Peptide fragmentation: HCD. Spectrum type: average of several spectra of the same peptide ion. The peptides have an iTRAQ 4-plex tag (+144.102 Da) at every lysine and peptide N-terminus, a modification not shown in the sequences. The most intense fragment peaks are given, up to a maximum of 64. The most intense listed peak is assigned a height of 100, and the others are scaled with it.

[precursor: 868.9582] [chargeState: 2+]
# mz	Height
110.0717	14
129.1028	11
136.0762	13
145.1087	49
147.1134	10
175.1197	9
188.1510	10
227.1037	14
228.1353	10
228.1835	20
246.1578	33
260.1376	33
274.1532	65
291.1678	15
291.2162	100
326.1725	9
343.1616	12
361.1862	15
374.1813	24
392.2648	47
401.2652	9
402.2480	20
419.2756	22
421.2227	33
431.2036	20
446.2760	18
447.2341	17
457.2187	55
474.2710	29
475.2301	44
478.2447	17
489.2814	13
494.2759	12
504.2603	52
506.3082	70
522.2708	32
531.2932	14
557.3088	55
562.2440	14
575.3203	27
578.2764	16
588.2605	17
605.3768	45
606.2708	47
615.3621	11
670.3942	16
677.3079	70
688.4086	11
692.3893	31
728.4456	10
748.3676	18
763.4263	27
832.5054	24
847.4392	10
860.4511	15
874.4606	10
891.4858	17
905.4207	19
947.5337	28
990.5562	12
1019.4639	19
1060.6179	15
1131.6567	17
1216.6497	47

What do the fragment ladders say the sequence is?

Neutral mass 1735.902 Da (precursor m/z 868.9582, 2+).

y ladder from the C-terminus, baseline water + proton = 19.018:
y1 291.2162: +272.1984 = K(+144.10)
y2 392.2648: +101.0486 = T
y3 506.3082: +114.0434 = N
y4 605.3768: +99.0686 = V
y6 832.5054: +227.1286 = a gap that may be A + R, or L/I + N, or Q + V (this step gives no order)
y7 947.5337: +115.0283 = D
y8 1060.6179: +113.0842 = L/I
y9 1131.6567: +71.0388 = A
Between the last y ion and the whole peptide (MH+): 605.25 = a gap of unknown composition

b-ion series, N-terminus onward, starting at 1.007 (a proton):
b1 260.1376: +259.1303 = D with the terminal +144.10
b2 374.1813: +114.0437 = N
b3 475.2301: +101.0488 = T
b4 606.2708: +131.0407 = M
b5 677.3079: +71.0371 = A
b7 905.4207: +228.1128 = a gap that may be D + L/I, or E + V, or M + P (this step gives no order)
b8 1019.4639: +114.0432 = N

The complement of y 605.3768 lies 113.08 from b 1019.4639: L/I

The peptide DNTMAIDNIVNTK is the match, with a theoretical mass of 1735.902 Da. Telling L from I takes more than these masses.

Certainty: 0.99
Peak annotations: cleaved tag 145.1087 | internal NI 228.1353 | b1 260.1376 | y1 291.2162 | internal IDN 343.1616 | b2 374.1813 | y2 392.2648 | internal MAID 431.2036 | a3 447.2341 | b3-H2O 457.2187 | y7^2 474.2710 | b3 475.2301 | y3-NH3 489.2814 | y3 506.3082 | a4 578.2764 | b4-H2O 588.2605 | y4 605.3768 | b4 606.2708 | b5 677.3079 | y6 832.5054 | precursor-NH3^2 860.4511 | b7 905.4207 | y7 947.5337 | b8 1019.4639 | y8 1060.6179 | y9 1131.6567